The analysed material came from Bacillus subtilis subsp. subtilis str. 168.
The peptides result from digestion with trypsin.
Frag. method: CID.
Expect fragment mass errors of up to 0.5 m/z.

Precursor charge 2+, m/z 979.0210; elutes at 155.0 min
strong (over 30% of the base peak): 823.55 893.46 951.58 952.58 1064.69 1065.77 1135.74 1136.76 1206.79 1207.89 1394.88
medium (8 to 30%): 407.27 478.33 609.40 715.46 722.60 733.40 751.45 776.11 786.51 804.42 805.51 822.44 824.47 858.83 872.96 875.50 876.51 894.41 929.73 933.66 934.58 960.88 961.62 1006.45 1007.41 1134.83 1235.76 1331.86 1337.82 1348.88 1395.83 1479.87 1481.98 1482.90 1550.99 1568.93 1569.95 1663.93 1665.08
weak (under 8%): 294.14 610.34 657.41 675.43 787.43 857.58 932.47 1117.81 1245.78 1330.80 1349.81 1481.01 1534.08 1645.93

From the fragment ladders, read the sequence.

Taking the precursor at m/z 979.0210 with its charge of 2+, we get a neutral mass of 1956.027 Da.

Start at 19.018 (water plus a proton) and follow the y series from the C-terminus:
y2 294.14: +275.12 = a gap (could be C(+57.02) + D, or F + K/Q, or K/Q + M(+15.99), in either order)
y3 407.27: +113.13 = L/I
y4 478.33: +71.06 = A
y5 609.40: +131.07 = M
y6 722.60: +113.20 = L/I
y7 823.55: +100.95 = T
y8 951.58: +128.03 = K/Q
y9 1064.69: +113.11 = L/I
y10 1135.74: +71.05 = A
y11 1206.79: +71.05 = A
y12 1337.82: +131.03 = M
y13 1394.88: +57.06 = G
y14 1481.98: +87.10 = S
y15 1568.93: +86.95 = S
MH+ exceeds the last y ion by 388.10, corresponding to a stretch that the mass alone does not identify

The b ladder begins at 1.007 (a proton) and is read from the N-terminus:
b? 751.45: +750.44 = a stretch that the mass alone does not identify
b? 822.44: +70.99 = A
b? 893.46: +71.02 = A
b? 1006.45: +112.99 = L/I
b? 1235.76: +229.31 = a gap (could be D + N, or K/Q + T, in either order)
b? 1348.88: +113.12 = L/I
b? 1479.87: +130.99 = M
b? 1550.99: +71.12 = A
b? 1663.93: +112.94 = L/I
Step from the final b ion to the whole peptide (MH+ - H2O): 275.09 = a gap (could be C(+57.02) + D, or F + K/Q, or K/Q + M(+15.99), in either order)

Partial sequence: [388.10 Da]SSGMAAL(K/Q)TLMAL[275.12 Da]. Mass does not tell L from I, so L stands for either.

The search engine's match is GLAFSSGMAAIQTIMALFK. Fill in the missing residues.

GLAF weighs 388.211, for the gap of 388.10.
FK weighs 275.163, for the gap of 275.12.
The peptide's calculated mass is 1956.021 Da.

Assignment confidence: confident, 99%
Assigned peaks: 294.14 is y2, 407.27 is y3, 478.33 is y4, 609.40 is y5, 610.34 is y5 isotope, 722.60 is y6, 733.40 is b8-H2O, 751.45 is b8, 804.42 is b9-H2O, 822.44 is b9, 823.55 is y7, 824.47 is y7 isotope, 858.83 is y16++, 875.50 is b10-H2O, 876.51 is b10-H2O isotope, 893.46 is b10, 894.41 is b10 isotope, 933.66 is y8-H2O, 934.58 is y8-NH3, 951.58 is y8, 952.58 is y8 isotope, 1006.45 is b11, 1007.41 is b11 isotope, 1064.69 is y9, 1065.77 is y9 isotope, 1117.81 is y10-H2O, 1135.74 is y10, 1136.76 is y10 isotope, 1206.79 is y11, 1207.89 is y11 isotope, 1235.76 is b13, 1330.80 is b14-H2O, 1337.82 is y12, 1348.88 is b14, 1349.81 is b14 isotope, 1394.88 is y13, 1395.83 is y13 isotope, 1479.87 is b15, 1481.01 is b15 isotope, 1481.98 is y14, 1482.90 is y14 isotope, 1550.99 is b16, 1568.93 is y15, 1569.95 is y15 isotope, 1645.93 is b17-H2O, 1663.93 is b17, 1665.08 is b17 isotope